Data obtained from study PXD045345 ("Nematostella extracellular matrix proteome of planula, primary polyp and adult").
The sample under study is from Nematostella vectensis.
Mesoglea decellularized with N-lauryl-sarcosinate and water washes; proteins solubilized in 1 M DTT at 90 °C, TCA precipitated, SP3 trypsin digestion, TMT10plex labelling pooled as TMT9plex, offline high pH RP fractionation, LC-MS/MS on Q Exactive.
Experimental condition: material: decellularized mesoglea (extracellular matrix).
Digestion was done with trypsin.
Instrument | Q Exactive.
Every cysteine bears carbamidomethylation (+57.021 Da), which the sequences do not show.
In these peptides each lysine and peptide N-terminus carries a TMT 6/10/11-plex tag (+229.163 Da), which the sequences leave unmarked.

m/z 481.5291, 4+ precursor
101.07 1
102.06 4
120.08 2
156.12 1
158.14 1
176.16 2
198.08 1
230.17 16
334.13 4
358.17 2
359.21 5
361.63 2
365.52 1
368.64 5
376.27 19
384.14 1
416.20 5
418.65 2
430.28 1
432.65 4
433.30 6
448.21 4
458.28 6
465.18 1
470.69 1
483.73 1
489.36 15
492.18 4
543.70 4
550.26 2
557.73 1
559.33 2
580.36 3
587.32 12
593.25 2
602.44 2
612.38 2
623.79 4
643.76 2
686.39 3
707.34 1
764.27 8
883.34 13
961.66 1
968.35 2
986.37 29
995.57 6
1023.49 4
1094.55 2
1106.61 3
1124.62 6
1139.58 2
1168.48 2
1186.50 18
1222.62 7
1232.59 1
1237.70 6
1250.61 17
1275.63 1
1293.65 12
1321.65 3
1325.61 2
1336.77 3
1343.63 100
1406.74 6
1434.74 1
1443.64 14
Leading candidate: EVEVIEGVQALLK + a potassium ion in place of a proton (+37.956 Da) (site open) - good, 90%
From protein: Tektin (NEMVEDRAFT_v1g243989, A7SAK1)
Protein's organism: Nematostella vectensis
Ions assigned: 376.27 = y1 | 489.36 = y2 | 602.44 = y3 | 1124.62 = y8 | 1237.70 = y9 | 1336.77 = y10 | 359.21 = b1 | 458.28 = b2 | 587.32 = b3 | 686.39 = b4 | 1023.49 = b7 | 1250.61 = b9 | 1321.65 = b10 | 1434.74 = b11 | 1106.61 = y8-H2O | 1232.59 = b9-H2O | 430.28 = a2 | 559.33 = a3 | 1222.62 = a9 | 1293.65 = a10 | 1406.74 = a11 | 101.07 = imm. Q | 102.06 = imm. E | 230.17 = cleaved tag